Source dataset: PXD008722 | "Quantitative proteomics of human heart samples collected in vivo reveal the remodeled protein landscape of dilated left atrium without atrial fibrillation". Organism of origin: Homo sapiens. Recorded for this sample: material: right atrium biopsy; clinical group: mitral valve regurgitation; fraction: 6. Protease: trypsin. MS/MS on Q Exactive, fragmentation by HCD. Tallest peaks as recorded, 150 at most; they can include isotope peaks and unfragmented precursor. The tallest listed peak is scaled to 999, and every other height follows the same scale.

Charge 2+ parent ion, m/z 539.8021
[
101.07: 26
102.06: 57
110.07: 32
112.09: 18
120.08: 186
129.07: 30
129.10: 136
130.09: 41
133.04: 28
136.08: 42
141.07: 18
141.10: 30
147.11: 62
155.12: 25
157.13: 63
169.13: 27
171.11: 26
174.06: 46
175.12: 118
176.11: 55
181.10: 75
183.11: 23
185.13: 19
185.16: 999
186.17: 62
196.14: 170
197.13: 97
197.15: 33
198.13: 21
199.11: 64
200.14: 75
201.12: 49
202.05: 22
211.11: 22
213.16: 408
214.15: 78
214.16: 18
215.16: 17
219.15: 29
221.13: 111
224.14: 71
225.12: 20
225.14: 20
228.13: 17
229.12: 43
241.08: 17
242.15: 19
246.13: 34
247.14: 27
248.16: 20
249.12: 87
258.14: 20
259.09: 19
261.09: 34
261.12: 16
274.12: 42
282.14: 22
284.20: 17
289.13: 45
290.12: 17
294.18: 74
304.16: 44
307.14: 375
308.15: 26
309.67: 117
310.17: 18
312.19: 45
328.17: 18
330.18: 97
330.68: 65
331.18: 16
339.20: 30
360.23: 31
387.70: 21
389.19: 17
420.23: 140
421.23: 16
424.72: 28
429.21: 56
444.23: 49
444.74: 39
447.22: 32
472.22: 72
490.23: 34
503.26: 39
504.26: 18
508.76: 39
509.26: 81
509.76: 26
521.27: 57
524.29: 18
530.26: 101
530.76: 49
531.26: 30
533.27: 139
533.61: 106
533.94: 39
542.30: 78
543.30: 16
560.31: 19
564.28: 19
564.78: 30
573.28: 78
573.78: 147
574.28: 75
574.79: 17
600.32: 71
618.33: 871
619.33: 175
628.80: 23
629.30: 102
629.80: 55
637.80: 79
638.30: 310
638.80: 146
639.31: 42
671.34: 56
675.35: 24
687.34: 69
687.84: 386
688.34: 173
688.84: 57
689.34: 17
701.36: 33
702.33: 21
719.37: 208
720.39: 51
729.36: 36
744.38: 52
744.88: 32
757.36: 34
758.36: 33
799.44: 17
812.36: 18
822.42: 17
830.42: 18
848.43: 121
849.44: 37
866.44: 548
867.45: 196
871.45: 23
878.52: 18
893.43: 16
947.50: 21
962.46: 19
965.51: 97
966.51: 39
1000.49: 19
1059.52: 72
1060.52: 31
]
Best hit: IVFTPTIC(+57.02)K, probability 0.99
PTMs: carbamidomethylation on C8
Calculated monoisotopic mass: 1077.5893 Da
Precursor error: +0.4 ppm
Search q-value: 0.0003
Organism: Homo sapiens
Measured neutral mass: 1077.590 Da
Matched peaks: 120.08 is immonium F; 129.10 is y1-H2O; 130.09 is y1-NH3; 133.04 is immonium C(cam); 147.11 is y1; 171.11 is int. TP-CO; 181.10 is int. TP-H2O; 185.16 is a2; 186.17 is a2 isotope; 199.11 is int. TP; 213.16 is b2; 214.16 is b2 isotope; 219.15 is int. VF-CO; 221.13 is int. FT-CO; 246.13 is int. IC(+57.02)-CO; 247.14 is int. VF; 249.12 is int. FT; 274.12 is int. IC(+57.02); 289.13 is y2-H2O; 290.12 is y2-NH3; 294.18 is int. PTI-H2O; 307.14 is y2; 308.15 is y2 isotope; 309.67 is y5(2+); 310.17 is y5(2+) isotope; 312.19 is int. PTI; 360.23 is b3; 420.23 is y3; 421.23 is y3 isotope; 424.72 is y7-H2O(2+); 447.22 is int. FTPT; 472.22 is int. PTIC(+57.02); 521.27 is y4; 600.32 is y5-H2O; 618.33 is y5; 619.33 is y5 isotope; 701.36 is y6-H2O; 719.37 is y6; 848.43 is y7-H2O; 849.44 is y7-H2O isotope; 866.44 is y7; 867.45 is y7 isotope; 947.50 is y8-H2O; 965.51 is y8; 966.51 is y8 isotope